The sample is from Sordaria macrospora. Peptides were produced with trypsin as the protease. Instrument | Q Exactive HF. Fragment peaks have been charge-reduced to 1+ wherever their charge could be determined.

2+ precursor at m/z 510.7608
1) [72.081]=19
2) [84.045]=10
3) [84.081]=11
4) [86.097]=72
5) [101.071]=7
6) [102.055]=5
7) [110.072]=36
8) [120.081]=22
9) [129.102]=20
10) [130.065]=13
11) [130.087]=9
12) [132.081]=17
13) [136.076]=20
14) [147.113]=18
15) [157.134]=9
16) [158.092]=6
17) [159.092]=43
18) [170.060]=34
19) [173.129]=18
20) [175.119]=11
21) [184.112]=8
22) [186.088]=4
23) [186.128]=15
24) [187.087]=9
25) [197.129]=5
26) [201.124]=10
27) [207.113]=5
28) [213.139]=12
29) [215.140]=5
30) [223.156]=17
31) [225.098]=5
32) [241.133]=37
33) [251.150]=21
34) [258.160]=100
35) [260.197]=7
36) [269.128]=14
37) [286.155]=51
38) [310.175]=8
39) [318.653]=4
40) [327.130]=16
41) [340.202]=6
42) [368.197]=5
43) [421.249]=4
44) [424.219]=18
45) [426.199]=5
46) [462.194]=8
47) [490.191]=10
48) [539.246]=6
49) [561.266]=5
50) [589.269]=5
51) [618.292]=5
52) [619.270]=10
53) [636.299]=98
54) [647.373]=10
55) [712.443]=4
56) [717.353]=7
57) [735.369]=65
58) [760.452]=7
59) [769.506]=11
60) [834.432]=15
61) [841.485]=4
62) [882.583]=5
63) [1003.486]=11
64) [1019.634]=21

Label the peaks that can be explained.
72.081	imm(V)
84.081	imm(K-NH3)
129.102	y1-H2O
130.087	y1-NH3
136.076	imm(Y)
147.113	y1
159.092	imm(W)
197.129	internal VP
258.160	a2
286.155	b2
310.175	y2
318.653	y5++
327.130	internal PDN
424.219	y3
426.199	internal VPDN
490.191	internal PDNY
539.246	y4
618.292	y5-H2O
619.270	y5-NH3
636.299	y5
717.353	y6-H2O
735.369	y6
834.432	y7

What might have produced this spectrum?
WVVPDNYK, confident

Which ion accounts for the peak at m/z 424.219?
That's y3 at m/z 424.219, in other words the last 3 residues (NYK), charge 1+.

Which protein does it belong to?
V-type proton ATPase subunit a (SMACR_08441, A0A8S8ZFZ8), residues 425 to 432.

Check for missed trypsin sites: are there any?
No, none.